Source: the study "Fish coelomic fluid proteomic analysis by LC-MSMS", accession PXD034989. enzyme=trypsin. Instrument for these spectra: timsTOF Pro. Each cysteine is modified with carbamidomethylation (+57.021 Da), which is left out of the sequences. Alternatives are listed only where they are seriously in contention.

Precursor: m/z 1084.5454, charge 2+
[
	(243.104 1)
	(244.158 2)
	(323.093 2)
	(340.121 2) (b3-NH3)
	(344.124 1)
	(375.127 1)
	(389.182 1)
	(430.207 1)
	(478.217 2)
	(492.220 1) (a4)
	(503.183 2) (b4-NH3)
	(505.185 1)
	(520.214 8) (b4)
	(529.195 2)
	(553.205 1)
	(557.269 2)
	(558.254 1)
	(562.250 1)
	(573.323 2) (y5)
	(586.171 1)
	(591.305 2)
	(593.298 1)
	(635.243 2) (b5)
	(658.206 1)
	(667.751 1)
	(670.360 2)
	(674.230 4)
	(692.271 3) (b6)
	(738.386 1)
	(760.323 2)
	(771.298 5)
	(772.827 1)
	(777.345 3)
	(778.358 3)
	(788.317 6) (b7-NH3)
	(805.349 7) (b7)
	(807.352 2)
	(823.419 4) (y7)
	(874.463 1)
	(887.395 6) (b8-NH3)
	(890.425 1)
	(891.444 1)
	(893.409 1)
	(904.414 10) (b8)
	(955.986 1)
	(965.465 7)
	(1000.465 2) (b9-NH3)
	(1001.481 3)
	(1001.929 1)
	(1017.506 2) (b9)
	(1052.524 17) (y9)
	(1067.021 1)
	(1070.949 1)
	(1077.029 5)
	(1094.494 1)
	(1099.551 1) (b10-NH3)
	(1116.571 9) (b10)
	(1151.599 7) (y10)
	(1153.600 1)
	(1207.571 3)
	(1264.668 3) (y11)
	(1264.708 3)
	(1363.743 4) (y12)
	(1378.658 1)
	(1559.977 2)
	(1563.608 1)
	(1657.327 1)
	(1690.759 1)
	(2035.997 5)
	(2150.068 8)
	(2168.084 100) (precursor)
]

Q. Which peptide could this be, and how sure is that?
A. NQNYDGIVLVTQSYDTLPK
How sure: 0.99